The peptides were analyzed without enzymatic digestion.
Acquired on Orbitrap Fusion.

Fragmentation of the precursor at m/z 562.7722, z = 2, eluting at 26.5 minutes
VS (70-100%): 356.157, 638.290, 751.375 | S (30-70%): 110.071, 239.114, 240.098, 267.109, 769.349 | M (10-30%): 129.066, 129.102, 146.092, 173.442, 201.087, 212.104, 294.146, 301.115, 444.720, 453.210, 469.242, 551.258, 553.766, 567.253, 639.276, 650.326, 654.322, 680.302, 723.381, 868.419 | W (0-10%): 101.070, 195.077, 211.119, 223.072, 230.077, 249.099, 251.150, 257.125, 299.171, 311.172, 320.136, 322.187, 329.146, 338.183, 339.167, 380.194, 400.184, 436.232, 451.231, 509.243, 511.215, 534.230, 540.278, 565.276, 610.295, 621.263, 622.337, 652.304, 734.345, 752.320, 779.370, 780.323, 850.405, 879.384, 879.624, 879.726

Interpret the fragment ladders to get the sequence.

In neutral form, the 2+ precursor at m/z 562.7722 has a mass of 1123.530 Da.

Take water plus a proton (19.018) as the start and read the y series from the C-terminus:
y 356.157: +337.139 = a gap, not read here
y 469.242: +113.085 = L/I
y 540.278: +71.036 = A
y 654.322: +114.044 = N
y 769.349: +115.027 = D
y 868.419: +99.070 = V
Final y -> MH+: 256.12 = maybe Q + Q

Sequence with mass gaps: [256.12 Da]VDNAL[337.139 Da]. I and L are not distinguished.

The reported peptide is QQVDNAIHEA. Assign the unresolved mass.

QQ accounts for the 256.12 gap (calc. 256.117).
HEA accounts for the 337.139 gap (calc. 337.139).
Its calculated mass is 1123.526 Da, and the precursor gives 1123.530.

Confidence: confident
Fragment annotation: y3+ at 356.157, b7-H2O+ at 751.375, b6-H2O+ at 638.290, imm. H at 110.071, b2-NH3+ at 240.098, internal HE at 267.109, y7+ at 769.349, b2-H2O+ at 239.114, y8+ at 868.419, b5-H2O+ at 567.253, b8-H2O++ at 444.720, y6+ at 654.322, y2-H2O+ at 201.087, b6-NH3+ at 639.276, internal DNA at 301.115, y4+ at 469.242, parent-H2O++ at 553.766, b4-H2O+ at 453.210, internal IH at 251.150, internal HE-H2O at 249.099, y5+ at 540.278, b9-H2O++ at 509.243, a1+ at 101.070, b2+ at 257.125, b3-NH3+ at 339.167, internal VDN at 329.146, internal DN at 230.077, internal AIH at 322.187, internal IHE at 380.194, b3-H2O+ at 338.183, internal VDNA at 400.184, y7-NH3+ at 752.320, internal NAIH at 436.232, y8-H2O+ at 850.405, y4-H2O+ at 451.231, internal NAI at 299.171